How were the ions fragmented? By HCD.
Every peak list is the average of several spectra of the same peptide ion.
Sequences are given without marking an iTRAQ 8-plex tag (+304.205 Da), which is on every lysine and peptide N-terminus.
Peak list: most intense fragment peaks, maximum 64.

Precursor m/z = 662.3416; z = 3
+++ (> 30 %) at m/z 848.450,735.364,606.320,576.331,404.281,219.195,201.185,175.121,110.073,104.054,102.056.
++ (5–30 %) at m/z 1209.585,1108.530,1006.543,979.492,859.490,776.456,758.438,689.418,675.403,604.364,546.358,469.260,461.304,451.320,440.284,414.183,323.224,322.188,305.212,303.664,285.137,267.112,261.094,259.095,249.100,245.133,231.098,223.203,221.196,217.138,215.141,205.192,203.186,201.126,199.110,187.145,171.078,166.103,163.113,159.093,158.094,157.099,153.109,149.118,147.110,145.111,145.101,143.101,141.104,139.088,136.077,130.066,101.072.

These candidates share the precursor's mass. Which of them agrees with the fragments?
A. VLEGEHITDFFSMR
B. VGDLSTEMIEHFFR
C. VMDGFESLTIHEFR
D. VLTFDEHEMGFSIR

Candidate B. b and y ions matched: 2 for A, 16 for B, 3 for C and 2 for D.

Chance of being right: 99%
Peak assignments:
102.06 → imm E
104.05 → imm M
110.07 → imm H
158.09 → y1-NH3
175.12 → y1
201.13 → int(LS)
217.14 → int(MI-CO)
231.10 → int(TE)
245.13 → int(MI)
249.10 → int(EH-H2O)
261.09 → int(EM)
267.11 → int(EH)
285.14 → int(HF)
303.66 → y4²⁺
305.21 → intact tag
322.19 → y2
404.28 → b1
414.18 → int(EHF)
461.30 → b2
469.26 → y3
576.33 → b3
606.32 → y4
689.42 → b4
735.36 → y5
758.44 → b5-H2O
776.46 → b5
848.45 → y6
859.49 → b6-H2O
979.49 → y7
1006.54 → b7
1108.53 → y8
1209.59 → y9